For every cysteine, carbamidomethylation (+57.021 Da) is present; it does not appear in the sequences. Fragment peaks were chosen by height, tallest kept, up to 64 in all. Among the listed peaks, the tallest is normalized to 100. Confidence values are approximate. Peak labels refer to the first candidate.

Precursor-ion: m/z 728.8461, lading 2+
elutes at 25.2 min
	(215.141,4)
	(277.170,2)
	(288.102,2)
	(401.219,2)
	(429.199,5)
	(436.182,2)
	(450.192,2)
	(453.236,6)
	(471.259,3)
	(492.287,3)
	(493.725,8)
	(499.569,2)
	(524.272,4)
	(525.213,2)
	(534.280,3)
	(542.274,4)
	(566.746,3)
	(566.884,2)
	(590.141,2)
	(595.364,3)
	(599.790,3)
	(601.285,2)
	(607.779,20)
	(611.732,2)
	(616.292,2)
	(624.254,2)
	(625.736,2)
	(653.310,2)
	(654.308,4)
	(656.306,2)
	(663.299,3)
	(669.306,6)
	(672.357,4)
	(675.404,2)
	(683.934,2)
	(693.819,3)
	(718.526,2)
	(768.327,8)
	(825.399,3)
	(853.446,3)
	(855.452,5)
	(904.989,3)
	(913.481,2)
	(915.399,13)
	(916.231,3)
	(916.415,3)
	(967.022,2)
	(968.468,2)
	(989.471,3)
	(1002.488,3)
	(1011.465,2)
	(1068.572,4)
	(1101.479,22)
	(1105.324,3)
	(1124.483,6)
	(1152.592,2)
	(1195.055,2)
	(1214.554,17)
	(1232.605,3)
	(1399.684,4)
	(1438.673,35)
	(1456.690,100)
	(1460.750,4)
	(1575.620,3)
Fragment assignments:
y4	525.213
y5	653.310
y6	768.327
y7	915.399
y8 2+	493.725
y9	1101.479
y10	1214.554
y10 2+	607.779
b5	542.274
b4-H2O	453.236
b5-H2O	524.272
a2	215.141
Putative peptide: EILDAFDKMCSK
Reliability: 0.99
PTMs: only the fixed ones | Elemental formula: C62H101N15O21S2 | Theoretical neutral mass: 1455.6738 Da | Explained intensity: 28% | Cleavages seen: 7 of 11 | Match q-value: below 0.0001 | Measured neutral mass: 1455.678 Da | Order taken from the database: E1-I2, M9-K12

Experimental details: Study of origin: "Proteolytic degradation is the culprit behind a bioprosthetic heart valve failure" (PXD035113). The sample is from Homo sapiens. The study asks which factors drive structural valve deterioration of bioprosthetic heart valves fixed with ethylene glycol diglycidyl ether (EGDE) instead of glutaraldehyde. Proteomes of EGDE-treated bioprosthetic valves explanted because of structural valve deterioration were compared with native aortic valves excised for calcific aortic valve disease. Peptides were produced with trypsin as the protease. The data come from maXis.